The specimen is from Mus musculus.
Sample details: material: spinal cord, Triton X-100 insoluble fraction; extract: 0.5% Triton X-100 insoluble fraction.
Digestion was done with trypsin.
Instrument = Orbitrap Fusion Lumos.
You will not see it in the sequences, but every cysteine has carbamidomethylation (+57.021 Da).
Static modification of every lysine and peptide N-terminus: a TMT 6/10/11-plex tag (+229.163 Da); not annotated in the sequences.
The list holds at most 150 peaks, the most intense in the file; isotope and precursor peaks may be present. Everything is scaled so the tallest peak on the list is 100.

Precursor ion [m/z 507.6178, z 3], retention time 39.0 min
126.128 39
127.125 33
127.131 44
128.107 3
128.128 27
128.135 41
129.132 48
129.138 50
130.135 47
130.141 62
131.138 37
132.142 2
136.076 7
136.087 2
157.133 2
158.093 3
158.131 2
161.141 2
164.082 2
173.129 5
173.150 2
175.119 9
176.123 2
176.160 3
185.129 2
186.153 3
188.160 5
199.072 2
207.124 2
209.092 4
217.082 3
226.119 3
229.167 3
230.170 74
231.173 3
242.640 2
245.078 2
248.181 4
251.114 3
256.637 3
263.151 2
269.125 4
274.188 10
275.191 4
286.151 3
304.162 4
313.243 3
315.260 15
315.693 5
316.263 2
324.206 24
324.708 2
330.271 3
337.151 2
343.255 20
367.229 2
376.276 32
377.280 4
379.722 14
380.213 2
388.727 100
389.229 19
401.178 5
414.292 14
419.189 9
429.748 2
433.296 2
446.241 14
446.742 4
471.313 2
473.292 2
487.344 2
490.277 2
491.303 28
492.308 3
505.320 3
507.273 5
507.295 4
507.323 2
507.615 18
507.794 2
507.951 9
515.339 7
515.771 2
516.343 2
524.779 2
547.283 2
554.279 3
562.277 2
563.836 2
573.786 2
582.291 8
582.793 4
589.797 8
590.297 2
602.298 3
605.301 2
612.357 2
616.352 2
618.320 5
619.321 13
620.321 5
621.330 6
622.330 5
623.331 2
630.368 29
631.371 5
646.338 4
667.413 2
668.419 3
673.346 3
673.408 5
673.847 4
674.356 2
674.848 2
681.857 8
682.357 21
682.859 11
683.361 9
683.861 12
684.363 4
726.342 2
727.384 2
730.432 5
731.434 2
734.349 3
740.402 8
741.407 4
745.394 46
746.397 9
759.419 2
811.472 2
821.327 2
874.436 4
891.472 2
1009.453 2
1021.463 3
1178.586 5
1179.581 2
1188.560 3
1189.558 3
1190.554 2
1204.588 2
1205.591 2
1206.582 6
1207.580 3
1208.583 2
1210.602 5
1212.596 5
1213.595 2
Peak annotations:
- reporter ion, 126.13
- reporter ion, 127.13
- reporter ion, 127.13
- reporter ion, 128.13
- reporter ion, 128.14
- reporter ion, 129.13
- reporter ion, 129.14
- reporter ion, 130.14
- reporter ion, 130.14
- reporter ion, 131.14
- reporter ion M+1, 132.14
- internal TD-H2O, 199.07
- internal TD, 217.08
- tag ion, 230.17
- tag ion M+1, 231.17
- internal DE, 245.08
- internal ER, 286.15
- a(1), 315.26
- y(3)-NH3^2, 315.69
- a(1) M+1, 316.26
- y(3)^2, 324.21
- y(3)^2 M+1, 324.71
- b(1), 343.26
- y(1), 376.28
- y(1) M+1, 377.28
- y(4)-H2O^2, 379.72
- y(4)-NH3^2, 380.21
- y(4)^2, 388.73
- y(4)^2 M+1, 389.23
- internal DER, 401.18
- b(2), 414.29
- y(5)^2, 446.24
- y(5)^2 M+1, 446.74
- y(2)-H2O, 473.29
- a(3), 487.34
- y(2), 491.30
- y(2) M+1, 492.31
- precursor^3, 507.62
- precursor^3 M+1, 507.95
- b(3), 515.34
- b(7)^2, 515.77
- b(3) M+1, 516.34
- y(7)^2, 554.28
- y(8)^2, 589.80
- y(8)^2 M+1, 590.30
- b(4)-H2O, 612.36
- b(4), 630.37
- b(4) M+1, 631.37
- b(5)-H2O, 727.38
- b(5), 745.39
- b(5) M+1, 746.40
- y(4)-NH3, 759.42
- b(6), 874.44
- y(5), 891.47
- y(8), 1178.59
- y(8) M+1, 1179.58
Candidate peptides:
* IATDDERDK: 0.99
Theoretical neutral mass: 1519.8248 Da | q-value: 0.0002 | Cleavage: one end was not made by the enzyme